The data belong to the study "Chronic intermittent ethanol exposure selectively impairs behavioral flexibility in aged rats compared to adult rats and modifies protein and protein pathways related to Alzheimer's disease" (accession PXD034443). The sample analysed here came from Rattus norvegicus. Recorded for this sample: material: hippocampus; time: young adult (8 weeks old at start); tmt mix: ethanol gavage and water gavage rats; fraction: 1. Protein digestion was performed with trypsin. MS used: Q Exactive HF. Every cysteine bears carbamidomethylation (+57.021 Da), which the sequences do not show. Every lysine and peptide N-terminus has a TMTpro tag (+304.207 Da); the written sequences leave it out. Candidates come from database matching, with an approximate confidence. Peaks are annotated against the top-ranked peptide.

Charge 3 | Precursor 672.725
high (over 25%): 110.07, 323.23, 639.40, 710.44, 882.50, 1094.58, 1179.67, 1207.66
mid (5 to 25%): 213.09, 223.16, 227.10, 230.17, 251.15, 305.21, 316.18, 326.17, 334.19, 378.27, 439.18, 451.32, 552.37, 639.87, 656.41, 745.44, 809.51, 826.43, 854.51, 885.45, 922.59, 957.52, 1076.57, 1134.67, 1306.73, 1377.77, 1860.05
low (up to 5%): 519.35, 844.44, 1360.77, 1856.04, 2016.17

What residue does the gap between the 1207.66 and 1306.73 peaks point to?
With a residue mass of 99.07, valine (V) matches the gap of 99.07.

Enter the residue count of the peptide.
The peptide is 13 residues long.

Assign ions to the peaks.
110.07 -> imm. H | 213.09 -> int(PD) | 227.10 -> int(PE) | 305.21 -> tag ion | 326.17 -> int(PDI) | 439.18 -> int(PEPD) | 451.32 -> y1 | 552.37 -> y2 | 639.40 -> y3 | 656.41 -> b3 | 710.44 -> y4 | 809.51 -> y5 | 854.51 -> a5 | 882.50 -> b5 | 922.59 -> y6 | 1076.57 -> b7-H2O | 1094.58 -> b7 | 1134.67 -> y8 | 1179.67 -> a8 | 1207.66 -> b8 | 1306.73 -> b9 | 1360.77 -> y10 | 1377.77 -> b10 | 2016.17 -> precursor

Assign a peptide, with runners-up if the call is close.
HLTPEPDIVASTK 99%

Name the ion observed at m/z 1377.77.
You are looking at b10 at m/z 1377.77, which corresponds to the first 10 residues (HLTPEPDIVA), charge 1+.

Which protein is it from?
WD repeat-containing protein 44 (Wdr44, Q9R037), residues 209 to 221.

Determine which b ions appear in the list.
b3, b5, b7, b8, b9 and b10.